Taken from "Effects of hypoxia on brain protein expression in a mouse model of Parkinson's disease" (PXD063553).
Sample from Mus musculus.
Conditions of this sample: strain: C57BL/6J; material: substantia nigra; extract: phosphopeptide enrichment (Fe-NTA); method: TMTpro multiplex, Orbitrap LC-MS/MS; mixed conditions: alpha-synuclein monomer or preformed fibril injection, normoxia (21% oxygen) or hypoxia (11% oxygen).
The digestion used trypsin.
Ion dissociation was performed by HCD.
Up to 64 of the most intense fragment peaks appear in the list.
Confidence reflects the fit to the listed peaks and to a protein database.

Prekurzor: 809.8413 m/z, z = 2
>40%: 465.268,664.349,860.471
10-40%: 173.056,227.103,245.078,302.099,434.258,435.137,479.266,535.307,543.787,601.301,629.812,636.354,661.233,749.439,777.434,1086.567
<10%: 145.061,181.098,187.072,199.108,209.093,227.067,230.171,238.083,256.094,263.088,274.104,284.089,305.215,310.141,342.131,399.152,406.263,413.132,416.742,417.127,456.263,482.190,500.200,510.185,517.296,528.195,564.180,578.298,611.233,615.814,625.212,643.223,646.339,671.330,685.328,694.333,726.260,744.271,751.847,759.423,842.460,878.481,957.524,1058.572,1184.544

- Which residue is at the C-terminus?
  Aspartate, written D.

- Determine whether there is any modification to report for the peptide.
  Yes, the peptide is modified: a TMTpro tag on the N-terminus and phosphorylation on T5.

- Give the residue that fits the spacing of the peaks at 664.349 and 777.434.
  The gap equals 113.085 and corresponds to leucine or isoleucine (L/I), which has a residue mass of 113.084.

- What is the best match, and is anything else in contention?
  [+304.2071]-ETEIT[+79.9663]PEDGED
Reliability: confident, 99%
Also possible: none found

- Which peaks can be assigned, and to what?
    145.061 internal-DG-CO
  173.056 internal-DG
  187.072 internal-GE
  199.108 internal-PE-CO
  209.093 internal-PE-H2O
  227.103 internal-PE
  245.078 y2-H2O+
  263.088 y2+
  302.099 y3-H2O+
  305.215 whole tag
  342.131 internal-PED
  399.152 internal-PEDG
  406.263 a1+
  417.127 y4-H2O+
  434.258 b1+
  435.137 y4+
  517.296 b2-H2O+
  528.195 internal-PEDGE
  535.307 b2+
  564.180 y5+
  636.354 a3+
  643.223 y6-H2O+
  646.339 b3-H2O+
  661.233 y6+
  664.349 b3+
  744.271 y7-H3PO4+
  749.439 a4+
  759.423 b4-H2O+
  777.434 b4+
  860.471 b5-H3PO4+
  957.524 b6-H3PO4+
  1086.567 b7-H3PO4+
  1184.544 b7+

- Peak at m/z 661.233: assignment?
  m/z 661.233: y6+, the last 6 residues (PEDGED), charge 1+.

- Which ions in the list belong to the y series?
  y2, y4, y5 and y6.

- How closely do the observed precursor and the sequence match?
  Using the theoretical m/z of 809.8383, one obtains an error of +3.8 ppm.